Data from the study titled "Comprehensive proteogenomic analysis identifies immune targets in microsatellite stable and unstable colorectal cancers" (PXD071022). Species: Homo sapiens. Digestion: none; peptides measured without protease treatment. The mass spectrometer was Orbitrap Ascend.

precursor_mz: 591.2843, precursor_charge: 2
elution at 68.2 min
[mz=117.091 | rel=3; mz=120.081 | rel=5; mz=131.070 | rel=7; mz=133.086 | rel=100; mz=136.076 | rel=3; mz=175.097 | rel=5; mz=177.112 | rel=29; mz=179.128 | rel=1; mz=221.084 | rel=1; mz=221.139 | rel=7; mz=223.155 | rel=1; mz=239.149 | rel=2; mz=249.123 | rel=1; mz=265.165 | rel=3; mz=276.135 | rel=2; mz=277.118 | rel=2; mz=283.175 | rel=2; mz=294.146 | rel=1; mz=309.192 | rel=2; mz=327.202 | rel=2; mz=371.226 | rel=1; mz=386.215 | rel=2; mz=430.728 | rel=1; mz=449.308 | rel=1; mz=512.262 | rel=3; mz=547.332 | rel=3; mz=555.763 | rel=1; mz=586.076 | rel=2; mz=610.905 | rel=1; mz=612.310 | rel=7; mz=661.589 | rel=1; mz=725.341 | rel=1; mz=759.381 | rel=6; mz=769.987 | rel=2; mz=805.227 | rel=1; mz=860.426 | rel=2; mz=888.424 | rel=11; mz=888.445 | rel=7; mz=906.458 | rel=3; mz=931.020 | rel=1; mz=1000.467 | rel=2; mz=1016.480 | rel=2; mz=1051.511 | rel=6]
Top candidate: RQTPEFEQF
How sure: probable, 90%
Calculated monoisotopic mass: 1180.5513 Da | Precursor error: +2.3 ppm | Measured neutral mass: 1180.554 Da | Stretches of unproven order: R1-T3, P4-E5
Matched peaks:
imm. F: 120.081
y_2-H2O: 276.135
y_2-NH3: 277.118
y_2: 294.146
b_3: 386.215
b_5: 612.310
b_6: 759.381
a_7: 860.426
b_7: 888.424
b_8: 1016.480